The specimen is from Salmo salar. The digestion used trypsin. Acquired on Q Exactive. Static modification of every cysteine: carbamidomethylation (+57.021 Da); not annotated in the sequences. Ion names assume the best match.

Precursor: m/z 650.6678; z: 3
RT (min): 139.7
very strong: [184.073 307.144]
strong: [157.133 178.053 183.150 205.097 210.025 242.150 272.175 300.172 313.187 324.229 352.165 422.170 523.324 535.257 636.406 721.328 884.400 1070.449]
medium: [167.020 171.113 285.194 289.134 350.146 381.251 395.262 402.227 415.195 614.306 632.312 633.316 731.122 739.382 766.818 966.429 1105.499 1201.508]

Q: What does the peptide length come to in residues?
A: Number of residues: 17.

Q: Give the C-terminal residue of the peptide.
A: Lysine, i.e. K.

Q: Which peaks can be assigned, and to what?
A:
307.144	y2+
422.170	y3+
535.257	y4+
721.328	y5+
884.400	y6+
1070.449	y8+
1201.508	y9+
242.150	b3+
313.187	b4+
523.324	b6+
636.406	b7+
289.134	y2-H2O+
352.165	y5-H2O++
157.133	a2+
285.194	a4+
171.113	internal IG
272.175	internal WI-CO
300.172	internal WI
324.229	internal LPL
395.262	internal ALPL
415.195	internal WID

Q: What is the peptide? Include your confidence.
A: AIGALPLLMGEYWIDCK
Conf.: secure, 99%
Runners-up: -

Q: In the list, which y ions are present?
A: y2, y3, y4, y5, y6, y8 and y9.

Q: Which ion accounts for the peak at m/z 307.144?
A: The signal at m/z 307.144 is annotated y2+: the last 2 residues (CK), charge 1+.